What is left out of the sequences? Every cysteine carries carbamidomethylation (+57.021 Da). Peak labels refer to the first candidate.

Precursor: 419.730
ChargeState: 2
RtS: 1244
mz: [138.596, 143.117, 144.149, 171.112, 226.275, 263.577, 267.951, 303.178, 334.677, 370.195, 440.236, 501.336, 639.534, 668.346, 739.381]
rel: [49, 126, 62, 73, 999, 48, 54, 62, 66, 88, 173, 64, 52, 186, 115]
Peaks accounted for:
* 303.18 = y3+
* 440.24 = y4+
* 668.35 = y6+
* 334.68 = y6++
* 739.38 = y7+
* 370.20 = y7++
* 171.11 = b2+
* 143.12 = a2+
Candidates, best first:
1) VADLHGAR	98%
Molecular formula: C35H59N13O11; Monoisotopic mass: 837.4457 Da; Explained intensity: 40%; Source protein: Uncharacterized protein (CHLRE_03g184050v5, A0A2K3DXZ3); Position in protein: 290-297; Protein's organism: Chlamydomonas reinhardtii; Precursor neutral mass: 837.445 Da; Stretches of unproven order: D3-L4, G6-R8

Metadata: Organisms in this study: Synechocystis sp. PCC 6803 and Chlamydomonas reinhardtii. The sample: extract: co-immunoprecipitation eluate, in-gel trypsin digest. The proteins were cleaved with trypsin. Fragmentation used: HCD.